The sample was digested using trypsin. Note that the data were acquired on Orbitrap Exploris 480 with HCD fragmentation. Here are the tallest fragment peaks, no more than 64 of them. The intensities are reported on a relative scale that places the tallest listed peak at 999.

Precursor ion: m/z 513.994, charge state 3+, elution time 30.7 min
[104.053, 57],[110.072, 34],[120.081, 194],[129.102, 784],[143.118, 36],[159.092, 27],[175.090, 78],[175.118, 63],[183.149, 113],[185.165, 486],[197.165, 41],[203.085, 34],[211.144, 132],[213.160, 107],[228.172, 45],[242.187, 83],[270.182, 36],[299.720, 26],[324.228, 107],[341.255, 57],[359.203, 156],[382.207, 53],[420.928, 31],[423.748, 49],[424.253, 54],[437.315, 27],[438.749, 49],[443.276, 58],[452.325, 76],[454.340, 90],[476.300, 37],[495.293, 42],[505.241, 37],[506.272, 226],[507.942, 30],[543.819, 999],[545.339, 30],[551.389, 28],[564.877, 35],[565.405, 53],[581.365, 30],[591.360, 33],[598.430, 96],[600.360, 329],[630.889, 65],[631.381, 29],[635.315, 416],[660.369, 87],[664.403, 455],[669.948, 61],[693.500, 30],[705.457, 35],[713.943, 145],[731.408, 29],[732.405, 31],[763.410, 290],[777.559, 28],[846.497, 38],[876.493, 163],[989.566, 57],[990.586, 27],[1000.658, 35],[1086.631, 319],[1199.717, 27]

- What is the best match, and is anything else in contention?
  LVKLPLLKEFPSR (confidence 99%)

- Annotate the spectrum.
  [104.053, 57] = ?,[110.072, 34] = ?,[120.081, 194] = imm(F),[129.102, 784] = ?,[143.118, 36] = ?,[159.092, 27] = ?,[175.090, 78] = ?,[175.118, 63] = y1,[183.149, 113] = internal-LP-CO,[185.165, 486] = a2,[197.165, 41] = ?,[203.085, 34] = ?,[211.144, 132] = internal-LP,[213.160, 107] = b2,[228.172, 45] = internal-VK,[242.187, 83] = internal-KL,[270.182, 36] = ?,[299.720, 26] = ?,[324.228, 107] = b3-NH3,[341.255, 57] = b3,[359.203, 156] = y3,[382.207, 53] = y6²⁺,[420.928, 31] = ?,[423.748, 49] = ?,[424.253, 54] = ?,[437.315, 27] = b4-NH3,[438.749, 49] = y7²⁺,[443.276, 58] = y11³⁺,[452.325, 76] = internal-KLPL,[454.340, 90] = b4,[476.300, 37] = y12³⁺,[495.293, 42] = y8²⁺,[505.241, 37] = ?,[506.272, 226] = y4,[507.942, 30] = ?,[543.819, 999] = y9²⁺,[545.339, 30] = ?,[551.389, 28] = b5,[564.877, 35] = ?,[565.405, 53] = ?,[581.365, 30] = internal-PLLKE,[591.360, 33] = y10-H2O²⁺,[598.430, 96] = ?,[600.360, 329] = y10²⁺,[630.889, 65] = ?,[631.381, 29] = ?,[635.315, 416] = y5,[660.369, 87] = ?,[664.403, 455] = y11²⁺,[669.948, 61] = ?,[693.500, 30] = ?,[705.457, 35] = ?,[713.943, 145] = y12²⁺,[731.408, 29] = ?,[732.405, 31] = ?,[763.410, 290] = y6,[777.559, 28] = b7,[846.497, 38] = ?,[876.493, 163] = y7,[989.566, 57] = ?,[990.586, 27] = ?,[1000.658, 35] = ?,[1086.631, 319] = y9,[1199.717, 27] = y10